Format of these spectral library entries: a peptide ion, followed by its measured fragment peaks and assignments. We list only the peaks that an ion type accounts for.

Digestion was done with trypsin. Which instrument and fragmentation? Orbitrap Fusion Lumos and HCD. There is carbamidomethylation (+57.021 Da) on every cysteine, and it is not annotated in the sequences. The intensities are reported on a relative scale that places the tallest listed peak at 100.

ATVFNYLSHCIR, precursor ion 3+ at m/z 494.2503
110.07 (6.8) "immonium H", 120.08 (24.9) "immonium F", 136.08 (11.1) "immonium Y", 145.10 (33.5) "a2",
155.08 (6.6) "b2-H2O", 173.09 (27.7) "b2", 173.13 (32.8) "int TV-CO", 175.12 (11.1) "y1",
201.12 (9.8) "int TV", 219.15 (16.9) "int VF-CO", 247.14 (10.5) "int VF", 250.12 (10.0) "int NY-CO",
254.15 (16.9) "b3-H2O", 262.12 (27.8) "int FN", 278.11 (7.7) "int NY", 336.67 (8.3) "y5 2+",
361.19 (10.2) "int VFN", 393.21 (8.9) "y6 2+", 425.18 (15.3) "int FNY", 448.23 (26.9) "y3",
474.74 (18.4) "y7 2+", 531.76 (42.7) "y8 2+", 585.30 (21.0) "y4", 596.79 (11.6) "y9-NH3 2+",
605.30 (100.0) "y9 2+", 654.83 (39.4) "y10 2+", 672.33 (73.0) "y5", 705.36 (6.7) "y11 2+",
785.41 (54.9) "y6", 948.48 (35.5) "y7", 1062.52 (24.0) "y8"
How sure: 99%

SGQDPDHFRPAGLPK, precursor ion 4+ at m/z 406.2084
117.07 (25.8) "a2", 120.08 (27.3) "immonium F", 129.10 (72.2) "y1-H2O", 130.09 (25.9) "y1-NH3",
145.06 (23.8) "b2", 147.11 (50.6) "y1", 226.16 (43.4) "y2-H2O", 244.17 (100.0) "y2",
412.23 (48.1) "y11 3+", 511.80 (58.2) "y9 2+", 569.31 (25.7) "y10 2+", 617.84 (92.0) "y11 2+",
675.35 (23.3) "y12 2+", 675.86 (30.8) "y12 2+ isotope"
How sure: 99%